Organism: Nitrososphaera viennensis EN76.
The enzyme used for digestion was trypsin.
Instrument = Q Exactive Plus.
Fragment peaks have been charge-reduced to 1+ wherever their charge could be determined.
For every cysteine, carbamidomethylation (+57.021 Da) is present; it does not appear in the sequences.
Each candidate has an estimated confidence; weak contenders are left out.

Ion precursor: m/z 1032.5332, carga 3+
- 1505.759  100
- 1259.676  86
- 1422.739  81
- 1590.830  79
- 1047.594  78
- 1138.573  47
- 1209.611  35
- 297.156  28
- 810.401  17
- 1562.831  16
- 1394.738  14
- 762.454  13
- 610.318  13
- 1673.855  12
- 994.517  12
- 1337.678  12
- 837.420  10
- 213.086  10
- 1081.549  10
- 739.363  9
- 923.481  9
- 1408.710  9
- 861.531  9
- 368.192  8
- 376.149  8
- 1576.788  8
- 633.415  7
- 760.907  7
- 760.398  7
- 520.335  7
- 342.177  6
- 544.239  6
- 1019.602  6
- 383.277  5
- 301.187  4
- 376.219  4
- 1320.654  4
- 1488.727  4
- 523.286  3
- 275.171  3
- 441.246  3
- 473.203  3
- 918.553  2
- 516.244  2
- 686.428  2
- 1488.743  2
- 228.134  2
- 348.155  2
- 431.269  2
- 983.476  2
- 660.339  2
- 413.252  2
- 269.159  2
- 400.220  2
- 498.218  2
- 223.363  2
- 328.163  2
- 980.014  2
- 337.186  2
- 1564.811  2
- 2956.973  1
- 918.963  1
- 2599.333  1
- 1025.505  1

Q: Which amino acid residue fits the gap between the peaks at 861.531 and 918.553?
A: Observed 57.022, residue mass 57.021, matched to glycine (G).

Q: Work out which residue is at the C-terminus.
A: Lysine [K].

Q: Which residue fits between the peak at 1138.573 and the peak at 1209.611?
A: For a gap of 71.038, the match is alanine (A), with residue mass 71.037.

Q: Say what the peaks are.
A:
213.086,int(PD)
275.171,y2
297.156,int(PAQ)
328.163,int(AQAG)
337.186,int(PAPA)
368.192,int(APAQ)
376.149,int(PDY)
376.219,y3
383.277,b3
431.269,b7++
473.203,int(PDYP)
520.335,b4
523.286,y4
544.239,int(PDYPA)
610.318,y5
633.415,b5
660.339,y13-H2O++
739.363,y6
760.398,b13++
760.907,b13++ isotope
762.454,b6
810.401,y7
837.420,y17++
861.531,b7
918.553,b8
918.963,y18++
923.481,y8
994.517,y9
1019.602,a9
1047.594,b9
1081.549,y10
1138.573,y11
1209.611,y12
1259.676,b11
1320.654,y13-NH3
1337.678,y13
1394.738,a12
1408.710,y14
1422.739,b12
1488.727,y15-NH3
1505.759,y15
1562.831,a14
1576.788,y16
1590.830,b14
1673.855,y17

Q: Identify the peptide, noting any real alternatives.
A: RIIHLEVGEPDYPAPAQAGSALAESFTQK
Chance of being right: 0.99

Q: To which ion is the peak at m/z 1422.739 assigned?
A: It is b12 at m/z 1422.739: the first 12 residues (RIIHLEVGEPDY), charge 1+.